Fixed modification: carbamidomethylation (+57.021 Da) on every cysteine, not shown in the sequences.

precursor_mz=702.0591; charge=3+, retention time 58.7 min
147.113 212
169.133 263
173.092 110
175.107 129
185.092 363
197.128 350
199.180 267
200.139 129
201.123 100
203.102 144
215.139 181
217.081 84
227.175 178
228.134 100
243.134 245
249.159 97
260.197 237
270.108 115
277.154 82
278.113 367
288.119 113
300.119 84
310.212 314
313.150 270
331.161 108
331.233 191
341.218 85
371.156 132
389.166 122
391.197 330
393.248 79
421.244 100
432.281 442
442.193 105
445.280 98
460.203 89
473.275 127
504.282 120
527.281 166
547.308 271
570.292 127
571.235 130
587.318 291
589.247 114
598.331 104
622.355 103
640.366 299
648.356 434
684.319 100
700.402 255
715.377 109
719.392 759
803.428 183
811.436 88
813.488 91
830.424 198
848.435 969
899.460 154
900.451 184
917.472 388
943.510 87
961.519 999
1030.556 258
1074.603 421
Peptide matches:
#1 TTQPVLYNILLEATDTALK, 99%
Modified residues: none
Molecular formula: C95H158N22O31
Theoretical neutral mass: 2103.1463 Da
Mass error: +4.3 ppm
Source protein: Beta sliding clamp (dnaN, B5Y6P1)
Taxon: Coprothermobacter proteolyticus
Measured neutral mass: 2103.155 Da
Ions assigned: 147.11: y1, 169.13: int PV-CO, 173.09: int AT, 175.11: a2, 185.09: b2-H2O, 197.13: int PV, 199.18: int IL-CO, 200.14: int NI-CO, 203.10: b2, 215.14: int LE-CO, 217.08: int TD, 227.18: int IL, 228.13: int NI, 243.13: int LE, 249.16: int LY-CO, 260.20: y2, 270.11: int ATD-H2O, 277.15: int LY, 278.11: int YN, 288.12: int ATD, 310.21: int PVL, 313.15: b3-H2O, 331.16: b3, 331.23: y3, 341.22: int NIL, 389.17: int ATDT, 391.20: int LYN, 432.28: y4, 473.28: int PVLY, 504.28: int LYNI, 527.28: b5, 547.31: y5, 587.32: int PVLYN, 622.36: b6-H2O, 640.37: b6, 648.36: y6, 700.40: int PVLYNI, 719.39: y7, 803.43: b7, 830.42: y8-H2O, 848.44: y8, 899.46: b8-H2O, 900.45: b8-NH3, 917.47: b8, 943.51: y9-H2O, 961.52: y9, 1030.56: b9, 1074.60: y10

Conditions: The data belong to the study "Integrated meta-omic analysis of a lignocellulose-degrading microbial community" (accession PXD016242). Sample conditions: organism: SEM1b microbial consortium (Ruminiclostridium thermocellum, Coprothermobacter proteolyticus, Methanothermobacter thermautotrophicus and others); material: cells from culture; medium: spruce cellulose medium; time: 18 h. Proteolysis: trypsin. Instrument = Q Exactive; fragmentation = HCD.